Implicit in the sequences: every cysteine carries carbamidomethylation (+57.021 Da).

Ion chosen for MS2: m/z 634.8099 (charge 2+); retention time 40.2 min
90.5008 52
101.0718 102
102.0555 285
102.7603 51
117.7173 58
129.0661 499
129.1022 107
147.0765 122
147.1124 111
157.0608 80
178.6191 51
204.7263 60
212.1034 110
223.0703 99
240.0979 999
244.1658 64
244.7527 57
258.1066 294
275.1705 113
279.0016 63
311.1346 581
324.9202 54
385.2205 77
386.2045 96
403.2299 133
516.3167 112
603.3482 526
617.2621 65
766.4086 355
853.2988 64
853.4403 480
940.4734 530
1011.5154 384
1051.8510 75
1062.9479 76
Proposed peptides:
  EQASSYSLQQK: 0.99
Modifications: none
Molecular formula: C53H85N15O21
Bonds covered: 9 of 10
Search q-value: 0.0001
Neutral mass: 1267.605 Da
Order taken from the database: E1-Q2
Peaks accounted for: 147.1124 -> y1, 275.1705 -> y2, 403.2299 -> y3, 516.3167 -> y4, 603.3482 -> y5, 766.4086 -> y6, 853.4403 -> y7, 940.4734 -> y8, 1011.5154 -> y9, 258.1066 -> b2, 129.1022 -> y1-H2O, 385.2205 -> y3-H2O, 386.2045 -> y3-NH3, 240.0979 -> b2-H2O, 311.1346 -> b3-H2O, 102.0555 -> a1, 101.0718 -> imm(Q)

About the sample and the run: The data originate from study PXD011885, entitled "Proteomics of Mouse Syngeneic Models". This one is from Mus musculus. Ten commonly used mouse syngeneic tumor models were characterised by proteomics, alongside genomics and transcriptomics, to compare them with human tumors for immuno-oncology model selection. Cells grown in vitro and tumors grown in immunocompetent strain-matched mice were split into membrane-enriched and soluble fractions. These runs are membrane fractions, one per model. Conditions of this sample: strain: 4T1; tumor type: breast cancer; extract: membrane-enriched fraction. The peptides result from digestion with trypsin. Tandem mass spectra were obtained on Q Exactive by means of HCD fragmentation.